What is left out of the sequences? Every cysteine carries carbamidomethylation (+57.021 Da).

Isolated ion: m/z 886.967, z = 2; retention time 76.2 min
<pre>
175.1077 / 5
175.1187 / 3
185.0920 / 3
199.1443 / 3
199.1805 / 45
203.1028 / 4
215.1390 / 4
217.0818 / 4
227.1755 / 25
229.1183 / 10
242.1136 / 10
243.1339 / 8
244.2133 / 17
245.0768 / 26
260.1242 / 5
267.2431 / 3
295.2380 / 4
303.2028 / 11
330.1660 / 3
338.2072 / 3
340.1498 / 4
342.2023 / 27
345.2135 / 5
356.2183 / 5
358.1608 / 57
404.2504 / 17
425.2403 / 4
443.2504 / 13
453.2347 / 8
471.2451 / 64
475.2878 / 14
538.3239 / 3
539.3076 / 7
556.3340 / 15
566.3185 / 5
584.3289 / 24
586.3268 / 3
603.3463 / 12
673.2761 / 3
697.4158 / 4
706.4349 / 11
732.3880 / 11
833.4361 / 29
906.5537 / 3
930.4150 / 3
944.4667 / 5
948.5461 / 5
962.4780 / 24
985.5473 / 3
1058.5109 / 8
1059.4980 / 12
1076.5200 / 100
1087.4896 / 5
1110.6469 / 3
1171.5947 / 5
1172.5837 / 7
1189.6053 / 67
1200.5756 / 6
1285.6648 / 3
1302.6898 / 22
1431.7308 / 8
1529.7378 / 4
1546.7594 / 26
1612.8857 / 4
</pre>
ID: ILDELINETEQATGVK [almost certain, 99%]
Modified residues: none | Theoretical neutral mass: 1771.9204 Da | Intensity explained: 85% | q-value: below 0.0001 | Organism: Entamoeba histolytica | Neutral mass: 1771.919 Da | Residues whose order the peaks leave open: G14-K16
Ions assigned: a2+ at 199.18, EL-CO internal at 215.14, DE-CO internal at 217.08, b2+ at 227.18, LD internal at 229.12, EL internal at 243.13, DE internal at 245.08, y3+ at 303.20, ELI-H2O internal at 338.21, LDE-H2O internal at 340.15, b3+ at 342.20, ELI internal at 356.22, LDE internal at 358.16, y4+ at 404.25, a4+ at 443.25, b4-H2O+ at 453.23, b4+ at 471.25, y5+ at 475.29, a5+ at 556.33, b5-H2O+ at 566.32, b5+ at 584.33, y6+ at 603.35, b6+ at 697.42, y7+ at 732.39, y8+ at 833.44, y9-H2O+ at 944.47, y9+ at 962.48, y10-H2O+ at 1058.51, y10-NH3+ at 1059.50, y10+ at 1076.52, y11-H2O+ at 1171.59, y11-NH3+ at 1172.58, y11+ at 1189.61, y12-NH3+ at 1285.66, y12+ at 1302.69, y13+ at 1431.73, y14-NH3+ at 1529.74, y14+ at 1546.76

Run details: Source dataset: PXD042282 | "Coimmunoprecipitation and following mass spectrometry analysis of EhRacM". The sample originates from Entamoeba histolytica HM-1:IMSS. Experimental condition: strain: HM-1:IMSS; material: trophozoites; genotype: empty vector (pEhEx-HA mock); treatment: DSP crosslinking; medium: BIS medium; extract: anti-HA co-immunoprecipitation eluate. The protease here was trypsin. Which instrument? Orbitrap Fusion Lumos.